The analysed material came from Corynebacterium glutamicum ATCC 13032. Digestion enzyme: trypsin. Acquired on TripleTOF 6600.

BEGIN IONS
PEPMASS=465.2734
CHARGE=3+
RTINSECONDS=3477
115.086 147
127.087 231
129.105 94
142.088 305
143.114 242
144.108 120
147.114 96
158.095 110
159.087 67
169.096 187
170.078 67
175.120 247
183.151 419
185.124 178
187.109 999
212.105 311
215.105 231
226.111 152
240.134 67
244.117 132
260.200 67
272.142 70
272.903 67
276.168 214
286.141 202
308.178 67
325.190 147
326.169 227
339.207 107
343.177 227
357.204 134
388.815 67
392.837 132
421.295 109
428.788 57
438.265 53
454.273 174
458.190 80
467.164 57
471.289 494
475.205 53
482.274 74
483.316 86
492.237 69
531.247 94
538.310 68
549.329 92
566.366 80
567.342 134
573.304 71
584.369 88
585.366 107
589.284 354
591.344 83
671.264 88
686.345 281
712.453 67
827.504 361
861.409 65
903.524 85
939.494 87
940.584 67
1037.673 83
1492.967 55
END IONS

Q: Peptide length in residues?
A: The peptide is 13 residues long.

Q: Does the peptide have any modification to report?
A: No, nothing to report.

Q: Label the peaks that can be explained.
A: y1 (147.114) | y2 (260.200) | y4 (471.289) | y5 (584.369) | y7 (827.504) | y8 (940.584) | b2 (215.105) | b3 (286.141) | y4-NH3 (454.273) | y5-NH3 (567.342) | a2 (187.109) | internal AAP (240.134) | internal LPN (325.190) | internal VAAP (339.207)

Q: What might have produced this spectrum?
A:
1. DVAAPIDKLPNIK | 99%

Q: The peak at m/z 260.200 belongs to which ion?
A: The signal at m/z 260.200 corresponds to y2, namely the last 2 residues (IK), charge 1+.

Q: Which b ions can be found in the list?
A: b2 and b3.